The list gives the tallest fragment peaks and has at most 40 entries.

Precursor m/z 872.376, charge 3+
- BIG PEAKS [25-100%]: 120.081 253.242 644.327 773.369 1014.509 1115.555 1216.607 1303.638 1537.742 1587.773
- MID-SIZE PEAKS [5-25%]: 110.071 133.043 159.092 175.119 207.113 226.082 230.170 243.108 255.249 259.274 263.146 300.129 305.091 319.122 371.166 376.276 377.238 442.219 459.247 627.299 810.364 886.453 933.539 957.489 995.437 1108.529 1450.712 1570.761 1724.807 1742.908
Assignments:
175.119: y1
459.247: y3
644.327: y5
773.369: y6
886.453: y7
957.489: y8
1014.509: y9
1115.555: y10
1216.607: y11
1303.638: y12
1450.712: y13
1537.742: y14
243.108: b2
300.129: b3
442.219: y3-NH3
627.299: y5-NH3
226.082: b2-NH3
305.091: C[+57.0215]GS internal
110.071: H immonium
120.081: F immonium
133.043: C(cam) immonium
159.092: W immonium
Ranked matches:
  NQGQC[+57.0215]GSC[+57.0215]WSFSTTGALEGQHFR | confident, 99%
Mods: carbamidomethylation on C5 and carbamidomethylation on C8
Chemical formula: C109H159N35O37S2
Calculated monoisotopic mass: 2614.1078 Da
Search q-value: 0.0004
Measured neutral mass: 2614.106 Da

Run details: Source organism: Mytilus galloprovincialis. The sample: run type: fraction series; material: gills; mixed conditions: control, solvent control (acetone) and TDCPP 10 µg/L at 7 and 28 days; extract: high pH reversed-phase peptide fraction; fraction: fraction 6. The digesting enzyme was trypsin. Acquisition instrument: LTQ Orbitrap Elite.